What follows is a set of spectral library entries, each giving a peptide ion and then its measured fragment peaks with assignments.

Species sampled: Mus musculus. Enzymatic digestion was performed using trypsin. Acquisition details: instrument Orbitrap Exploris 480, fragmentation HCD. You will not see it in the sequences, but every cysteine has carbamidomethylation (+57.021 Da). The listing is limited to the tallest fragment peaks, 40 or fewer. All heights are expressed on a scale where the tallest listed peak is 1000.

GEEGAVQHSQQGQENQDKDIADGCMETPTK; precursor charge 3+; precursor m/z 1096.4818
mz: 121.833 abundance: 321; mz: 121.870 abundance: 585; mz: 121.908 abundance: 416; mz: 121.945 abundance: 311;
mz: 345.214 abundance: 1000 annotation: y3; mz: 444.174 abundance: 196 annotation: b5; mz: 446.260 abundance: 422 annotation: y4; mz: 733.332 abundance: 287 annotation: b14^2+;
mz: 808.358 abundance: 330 annotation: b8; mz: 911.894 abundance: 312 annotation: b17^2+; mz: 923.398 abundance: 567 annotation: y8; mz: 991.466 abundance: 229;
mz: 991.786 abundance: 334; mz: 994.450 abundance: 336; mz: 1033.453 abundance: 356 annotation: b19^2+; mz: 1033.942 abundance: 307;
mz: 1038.429 abundance: 255 annotation: y9; mz: 1068.979 abundance: 266 annotation: y19^2+; mz: 1069.463 abundance: 206; mz: 1085.143 abundance: 340;
mz: 1090.008 abundance: 313; mz: 1090.484 abundance: 763 annotation: parent-H2O^3+; mz: 1109.464 abundance: 423 annotation: y10; mz: 1151.499 abundance: 278 annotation: b11;
mz: 1183.028 abundance: 483 annotation: b22^2+; mz: 1183.514 abundance: 535; mz: 1222.546 abundance: 200 annotation: y11; mz: 1240.542 abundance: 319 annotation: y22^2+;
mz: 1309.087 abundance: 367 annotation: y23^2+; mz: 1309.568 abundance: 514; mz: 1310.053 abundance: 345; mz: 1337.590 abundance: 377 annotation: y12;
mz: 1365.089 abundance: 268; mz: 1373.094 abundance: 218 annotation: y24^2+; mz: 1421.594 abundance: 200 annotation: b26^2+; mz: 1422.608 abundance: 262 annotation: y25^2+;
mz: 1463.607 abundance: 208 annotation: b27-NH3^2+; mz: 1465.656 abundance: 222 annotation: b14; mz: 1472.109 abundance: 265 annotation: b27^2+; mz: 1580.699 abundance: 184 annotation: y14
Probability: 99%